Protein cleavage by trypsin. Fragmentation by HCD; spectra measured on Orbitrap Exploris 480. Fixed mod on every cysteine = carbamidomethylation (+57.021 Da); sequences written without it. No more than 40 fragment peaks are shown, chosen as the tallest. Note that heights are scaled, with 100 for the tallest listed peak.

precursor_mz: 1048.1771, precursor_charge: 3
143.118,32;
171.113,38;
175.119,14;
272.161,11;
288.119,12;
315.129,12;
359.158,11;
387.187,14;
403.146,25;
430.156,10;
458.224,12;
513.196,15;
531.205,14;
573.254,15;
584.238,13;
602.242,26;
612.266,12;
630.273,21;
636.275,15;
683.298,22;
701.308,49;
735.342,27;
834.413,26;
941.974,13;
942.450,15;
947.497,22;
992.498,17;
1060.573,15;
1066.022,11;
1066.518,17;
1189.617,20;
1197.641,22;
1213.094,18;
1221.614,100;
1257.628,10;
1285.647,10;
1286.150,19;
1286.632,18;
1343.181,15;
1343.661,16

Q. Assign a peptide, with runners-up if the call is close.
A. AVTDADGAPTLM[+15.9949]TGTGQDQVHLLVVCTAER [99%]

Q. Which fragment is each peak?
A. 175.119 y1; 636.275 y5; 735.342 y6; 834.413 y7; 947.497 y8; 1060.573 y9; 1197.641 y10; 941.974 y17²⁺; 992.498 y18²⁺; 1066.022 y19²⁺; 1221.614 y22²⁺; 1285.647 y24²⁺; 171.113 b2; 272.161 b3; 387.187 b4; 458.224 b5; 573.254 b6; 630.273 b7; 701.308 b8; 1189.617 y22-CH4SO²⁺; 1213.094 y22-NH3²⁺; 612.266 b7-H2O; 683.298 b8-H2O; 143.118 a2; 288.119 int. TDA; 315.129 int. ADGA; 403.146 int. TDAD; 1066.518 y19²⁺ isotope; 1286.150 y24²⁺ isotope

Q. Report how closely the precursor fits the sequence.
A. Theoretical m/z 1048.1763; mass error +0.8 ppm.

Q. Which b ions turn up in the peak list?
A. b2, b3, b4, b5, b6, b7 and b8.

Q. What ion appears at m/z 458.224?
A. m/z 458.224 is labelled b5, which refers to the first 5 residues (AVTDA), charge 1+.

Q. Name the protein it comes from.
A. ATP synthase gamma chain (atpG, Q1MAZ1, Rhizobium johnstonii), residues 59 to 88 (shared; other genes: 1).